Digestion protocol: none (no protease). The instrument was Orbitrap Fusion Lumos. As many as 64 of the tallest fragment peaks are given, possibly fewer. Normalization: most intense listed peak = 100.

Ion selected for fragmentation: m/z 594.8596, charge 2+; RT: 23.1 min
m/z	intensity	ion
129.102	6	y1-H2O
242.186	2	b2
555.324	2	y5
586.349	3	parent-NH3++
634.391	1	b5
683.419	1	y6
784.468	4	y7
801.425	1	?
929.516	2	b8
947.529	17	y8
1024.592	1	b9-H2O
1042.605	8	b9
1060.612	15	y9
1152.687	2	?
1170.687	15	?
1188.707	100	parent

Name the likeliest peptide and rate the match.
1) KLYTKHGTLK - 99%